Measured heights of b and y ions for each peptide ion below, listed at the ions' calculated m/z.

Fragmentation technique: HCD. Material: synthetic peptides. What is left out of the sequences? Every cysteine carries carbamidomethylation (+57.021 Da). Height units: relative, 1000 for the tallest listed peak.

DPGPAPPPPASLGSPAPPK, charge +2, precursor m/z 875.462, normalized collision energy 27
213.087 [20] b2
341.218 [130] y3
367.161 [20] b4
438.198 [330] b5
509.308 [20] y5
535.251 [60] b6
559.814 [100] y12++
608.340 [80] y13++
632.304 [20] b7
656.867 [1000] y14++
740.912 [20] y16++
769.422 [80] y17++
817.949 [50] y18++
1021.568 [30] y11
1097.563 [10] b12
1118.620 [100] y12
1215.673 [210] y13
1241.616 [20] b14
1312.726 [570] y14
1383.763 [30] y15
1409.706 [30] b16
1537.837 [20] y17

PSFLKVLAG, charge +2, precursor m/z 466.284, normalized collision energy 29
147.076 [770] y2
185.092 [1000] b2
260.160 [170] y3
287.173 [90] b5++
332.160 [280] b3
359.229 [80] y4
374.242 [60] y7++
393.250 [130] b7++
428.768 [130] b8++
445.245 [520] b4
487.324 [370] y5
573.340 [240] b5
600.408 [420] y6
747.476 [600] y7
785.492 [420] b7
834.508 [910] y8

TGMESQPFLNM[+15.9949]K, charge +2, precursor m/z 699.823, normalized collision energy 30
147.113 [180] y1
159.076 [90] b2
290.117 [160] b3
294.148 [70] y2
408.191 [230] y3
419.159 [140] b4
506.192 [60] b5
521.275 [90] y4
634.250 [70] b6
668.344 [170] y5
765.396 [1000] y6
893.455 [50] y7
980.487 [290] y8
1109.530 [120] y9